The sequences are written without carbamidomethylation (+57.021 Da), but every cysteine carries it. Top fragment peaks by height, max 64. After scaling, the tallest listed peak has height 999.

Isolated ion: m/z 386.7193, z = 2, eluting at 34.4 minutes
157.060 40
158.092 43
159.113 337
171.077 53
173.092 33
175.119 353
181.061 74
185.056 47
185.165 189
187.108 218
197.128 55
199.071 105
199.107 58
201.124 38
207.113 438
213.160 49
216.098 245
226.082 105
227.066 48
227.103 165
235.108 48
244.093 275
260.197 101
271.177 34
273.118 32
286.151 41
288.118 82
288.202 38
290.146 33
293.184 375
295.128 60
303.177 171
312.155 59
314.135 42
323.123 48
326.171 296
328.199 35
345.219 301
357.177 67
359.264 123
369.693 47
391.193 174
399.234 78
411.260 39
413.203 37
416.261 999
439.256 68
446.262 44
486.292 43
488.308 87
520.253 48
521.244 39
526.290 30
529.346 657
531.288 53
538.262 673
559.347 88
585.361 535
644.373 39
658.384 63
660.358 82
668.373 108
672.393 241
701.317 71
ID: NEIAGLR
Certainty: near certain, 99%
Formula: C32H57N11O11
Precursor error: +0.2 ppm
Matched intensity: 33%
Backbone bonds with an ion: 5 of 6
From protein: Ribosome-recycling factor (frr, O66928)
Taxon: Aquifex aeolicus
Stretches of unproven order: A4-G5
Fragment assignments:
157.060 40 ?
158.092 43 y1-NH3
159.113 337 ?
171.077 53 ?
173.092 33 ?
175.119 353 y1
181.061 74 ?
185.056 47 ?
185.165 189 ?
187.108 218 ?
197.128 55 ?
199.071 105 ?
199.107 58 ?
201.124 38 ?
207.113 438 ?
213.160 49 ?
216.098 245 a2
226.082 105 b2-H2O
227.066 48 b2-NH3
227.103 165 ?
235.108 48 ?
244.093 275 b2
260.197 101 ?
271.177 34 y2-NH3
273.118 32 ?
286.151 41 ?
288.118 82 ?
288.202 38 y2
290.146 33 ?
293.184 375 ?
295.128 60 ?
303.177 171 ?
312.155 59 ?
314.135 42 ?
323.123 48 ?
326.171 296 ?
328.199 35 y3-NH3
345.219 301 ?
357.177 67 b3
359.264 123 ?
369.693 47 ?
391.193 174 ?
399.234 78 y4-NH3
411.260 39 ?
413.203 37 ?
416.261 999 y4
439.256 68 ?
446.262 44 ?
486.292 43 ?
488.308 87 ?
520.253 48 ?
521.244 39 ?
526.290 30 ?
529.346 657 y5
531.288 53 ?
538.262 673 ?
559.347 88 ?
585.361 535 ?
644.373 39 ?
658.384 63 y6
660.358 82 ?
668.373 108 ?
672.393 241 ?
701.317 71 ?
Further peaks fit a co-eluting peptide: VSPEVLK (2+), giving b2 187.11, y2 260.20, y3 359.26, b4 413.20, y4 488.31, y5 585.36, y6 672.39

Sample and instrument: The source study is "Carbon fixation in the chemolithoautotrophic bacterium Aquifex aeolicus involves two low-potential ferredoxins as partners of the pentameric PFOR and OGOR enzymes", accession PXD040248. The sample under study is from Aquifex aeolicus. Conditions of this sample: strain: VF5; material: cells; medium: SME mineral medium with thiosulfate under H2/CO2; time: late exponential phase; extract: total protein extract (5% SDS), S-Trap digestion. Proteolysis was carried out with trypsin. Data were collected with HCD fragmentation on Q Exactive.